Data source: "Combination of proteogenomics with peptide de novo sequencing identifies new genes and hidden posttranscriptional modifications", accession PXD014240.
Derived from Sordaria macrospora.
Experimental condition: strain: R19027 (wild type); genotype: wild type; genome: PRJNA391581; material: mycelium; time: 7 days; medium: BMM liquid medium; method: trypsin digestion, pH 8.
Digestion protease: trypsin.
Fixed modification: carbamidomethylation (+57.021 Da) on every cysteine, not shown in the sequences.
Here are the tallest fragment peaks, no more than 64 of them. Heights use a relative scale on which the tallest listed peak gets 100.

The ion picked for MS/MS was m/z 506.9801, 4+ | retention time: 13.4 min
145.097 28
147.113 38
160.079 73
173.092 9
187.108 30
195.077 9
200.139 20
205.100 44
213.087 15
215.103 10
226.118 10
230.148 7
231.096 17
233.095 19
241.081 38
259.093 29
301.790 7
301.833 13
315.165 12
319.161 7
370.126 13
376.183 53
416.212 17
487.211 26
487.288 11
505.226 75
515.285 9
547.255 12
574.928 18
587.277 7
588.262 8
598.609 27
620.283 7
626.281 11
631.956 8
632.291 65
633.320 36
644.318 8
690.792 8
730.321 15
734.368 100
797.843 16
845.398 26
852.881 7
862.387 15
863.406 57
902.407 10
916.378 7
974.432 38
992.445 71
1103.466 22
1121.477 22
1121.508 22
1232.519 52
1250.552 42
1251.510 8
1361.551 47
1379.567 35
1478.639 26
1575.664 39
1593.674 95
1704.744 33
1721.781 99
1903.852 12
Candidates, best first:
- MTAKDVEEEEETKEGGDK, very strong
Elemental formula: C81H133N21O37S; Calculated mass: 2023.8892 Da; Precursor error: +1.0 ppm; Bond coverage: 13 of 17; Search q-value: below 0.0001; From protein: Uncharacterized protein (SMACR_05977, A0A8S8ZUR8); Residues the ladder does not order: V6-E9, G16-D17
Marked peaks: 147.11: y1, 319.16: y3, 376.18: y4, 505.23: y5, 633.32: y6, 734.37: y7, 863.41: y8, 992.45: y9, 1478.64: y13, 1593.67: y14, 1721.78: y15, 631.96: y17 3+, 233.10: b2, 547.26: b5, 487.21: y5-H2O, 845.40: y8-H2O, 1232.52: y11-H2O, 1575.66: y14-H2O, 1704.74: y15-NH3, 852.88: y15-NH3 2+, 205.10: a2, 145.10: internal TA-CO, 173.09: internal TA, 187.11: internal DV-CO, 200.14: internal AK, 213.09: internal ET-H2O, 215.10: internal DV, 230.15: internal TK, 231.10: internal ET, 241.08: internal EE-H2O, 259.09: internal EE, 315.17: internal AKD, 416.21: internal TAKD